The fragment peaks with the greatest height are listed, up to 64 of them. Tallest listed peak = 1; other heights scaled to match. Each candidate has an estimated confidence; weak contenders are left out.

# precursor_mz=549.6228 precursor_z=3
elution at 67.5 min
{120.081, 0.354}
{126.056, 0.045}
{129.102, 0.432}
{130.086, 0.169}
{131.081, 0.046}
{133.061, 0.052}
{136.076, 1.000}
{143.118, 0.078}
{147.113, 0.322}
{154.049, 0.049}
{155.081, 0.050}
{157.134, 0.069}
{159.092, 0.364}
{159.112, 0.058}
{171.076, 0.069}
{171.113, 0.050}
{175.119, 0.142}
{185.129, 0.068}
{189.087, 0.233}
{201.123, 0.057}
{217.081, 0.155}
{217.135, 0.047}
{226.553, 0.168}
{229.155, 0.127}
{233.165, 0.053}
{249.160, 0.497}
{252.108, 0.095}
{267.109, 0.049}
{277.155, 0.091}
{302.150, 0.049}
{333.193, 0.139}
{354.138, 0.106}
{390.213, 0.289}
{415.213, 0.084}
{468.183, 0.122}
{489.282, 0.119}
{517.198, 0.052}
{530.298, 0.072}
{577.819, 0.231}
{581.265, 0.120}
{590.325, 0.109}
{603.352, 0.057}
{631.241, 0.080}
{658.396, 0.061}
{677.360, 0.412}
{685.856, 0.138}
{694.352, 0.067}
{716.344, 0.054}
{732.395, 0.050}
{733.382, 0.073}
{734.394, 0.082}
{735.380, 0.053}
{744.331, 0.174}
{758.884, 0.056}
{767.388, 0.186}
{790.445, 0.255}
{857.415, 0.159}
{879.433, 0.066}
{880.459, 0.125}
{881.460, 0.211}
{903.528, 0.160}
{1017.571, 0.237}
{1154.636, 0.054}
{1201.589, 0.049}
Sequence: IYSEHNLLSTVGWK
Confidence in the match: 99%
Runners-up: none
Formula: C76H115N19O22
Mass error: +0.1 ppm
Bonds covered: 12 of 13
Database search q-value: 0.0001
Organism: Fervidobacterium pennivorans
Observed mass: 1645.847 Da
Annotated peaks:
* 147.113 = y(1) +K
* 333.193 = y(2) +W
* 390.213 = y(3) +G
* 489.282 = y(4) +V
* 590.325 = y(5) +T
* 677.360 = y(6) +S
* 790.445 = y(7) +L
* 903.528 = y(8) +L
* 1017.571 = y(9) +N
* 1154.636 = y(10) +H
* 577.819 = y(10)++
* 685.856 = y(12)++ +SE
* 767.388 = y(13)++ +Y
* 277.155 = b(2) +IY
* 744.331 = b(6)
* 857.415 = b(7) +L
* 129.102 = y(1)-H2O
* 130.086 = y(1)-NH3
* 249.160 = a(2)
* 171.076 = int(ST-H2O)
* 189.087 = int(ST)
* 201.123 = int(LS)
* 217.081 = int(SE)
* 252.108 = int(HN)
* 267.109 = int(EH)
* 354.138 = int(SEH)
* 468.183 = int(SEHN)
* 136.076 = imm(Y)
* 159.092 = imm(W)

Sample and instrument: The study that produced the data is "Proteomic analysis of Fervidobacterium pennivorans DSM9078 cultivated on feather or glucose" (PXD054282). Material from Fervidobacterium pennivorans DSM 9078 was analysed. Conditions of this sample: strain: DSM 9078; genome: CP003260. The peptides come from proteins digested with trypsin. The instrument was Orbitrap Exploris 480.